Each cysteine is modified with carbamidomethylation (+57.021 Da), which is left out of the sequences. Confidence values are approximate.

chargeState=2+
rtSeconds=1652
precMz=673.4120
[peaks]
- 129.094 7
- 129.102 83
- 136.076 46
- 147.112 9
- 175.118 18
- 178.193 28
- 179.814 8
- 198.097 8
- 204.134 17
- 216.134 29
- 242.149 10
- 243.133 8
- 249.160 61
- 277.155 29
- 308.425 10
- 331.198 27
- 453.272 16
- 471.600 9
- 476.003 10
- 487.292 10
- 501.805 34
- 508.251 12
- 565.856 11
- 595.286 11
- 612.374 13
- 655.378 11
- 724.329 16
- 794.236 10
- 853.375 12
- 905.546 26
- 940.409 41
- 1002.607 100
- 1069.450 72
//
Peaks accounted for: [(147.112, "y1"), (331.198, "y3"), (612.374, "y6"), (905.546, "y9"), (453.272, "y9++"), (1002.607, "y10"), (501.805, "y10++"), (565.856, "y11++"), (216.134, "b2"), (129.102, "y1-H2O")]
Candidate peptides:
* SKKPPPVPALPSK: 0.99
PTMs: none
Formula: C63H108N16O16
Calculated mass: 1344.8129 Da
Mass error: -2.6 ppm
Backbone bonds with an ion: 6 of 12
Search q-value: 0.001
Protein match: E3 ubiquitin/ISG15 ligase TRIM25 (TRIM25, Q14258)
Measured neutral mass: 1344.809 Da

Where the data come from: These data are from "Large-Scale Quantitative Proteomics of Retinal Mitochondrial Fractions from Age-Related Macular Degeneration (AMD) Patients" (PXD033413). The biological source of the sample is Homo sapiens. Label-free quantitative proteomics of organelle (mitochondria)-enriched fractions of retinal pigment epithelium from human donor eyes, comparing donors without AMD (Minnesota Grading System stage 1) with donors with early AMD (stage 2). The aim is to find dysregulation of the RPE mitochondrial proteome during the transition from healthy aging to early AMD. Sample details: material: retinal pigment epithelium, organelle-enriched fraction; clinical group: no AMD (Minnesota Grading System stage 1). Proteins were subjected to digestion with trypsin. What were the spectra measured on? Orbitrap Fusion Lumos.